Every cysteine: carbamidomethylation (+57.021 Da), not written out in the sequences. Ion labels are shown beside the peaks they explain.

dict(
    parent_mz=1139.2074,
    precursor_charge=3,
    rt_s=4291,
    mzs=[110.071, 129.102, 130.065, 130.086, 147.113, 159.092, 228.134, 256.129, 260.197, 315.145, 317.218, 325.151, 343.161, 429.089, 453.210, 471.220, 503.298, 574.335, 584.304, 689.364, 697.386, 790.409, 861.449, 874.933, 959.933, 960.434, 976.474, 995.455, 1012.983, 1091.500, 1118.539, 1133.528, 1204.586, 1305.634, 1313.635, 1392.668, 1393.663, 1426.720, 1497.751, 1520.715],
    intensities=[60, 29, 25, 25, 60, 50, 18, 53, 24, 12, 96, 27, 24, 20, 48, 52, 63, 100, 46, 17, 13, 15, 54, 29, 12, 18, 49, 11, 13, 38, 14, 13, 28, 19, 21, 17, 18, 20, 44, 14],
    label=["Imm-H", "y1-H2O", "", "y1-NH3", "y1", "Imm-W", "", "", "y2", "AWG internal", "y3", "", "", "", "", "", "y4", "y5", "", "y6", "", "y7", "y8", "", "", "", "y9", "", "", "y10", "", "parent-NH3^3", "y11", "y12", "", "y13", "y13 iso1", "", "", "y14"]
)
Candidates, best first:
1. [+43.0058]-NLSQILSDREEIAHN[+0.9840]MQSTLDDATDAWGIK (prob. 0.35)
2. [+43.0058]-NLSQ[+0.9840]ILSDREEIAHNMQSTLDDATDAWGIK (prob. 0.20)
3. [+43.0058]-NLSQILSDR[+0.9840]EEIAHNMQSTLDDATDAWGIK (prob. 0.10)
4. [+43.0058]-N[+0.9840]LSQILSDREEIAHNMQSTLDDATDAWGIK (prob. 0.10)
The site of the modification is ambiguous.
Neutral mass: 3414.600 Da

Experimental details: Organism of origin: Homo sapiens. The sample: clinical group: histologically normal; time: adult; material: platelets; extract: SDS-PAGE gel protein fractionation; method: gel fractionation, LTQ Orbitrap Velos; fraction: 17. Peptides were produced with trypsin as the protease. For these spectra the fragmentation method was HCD.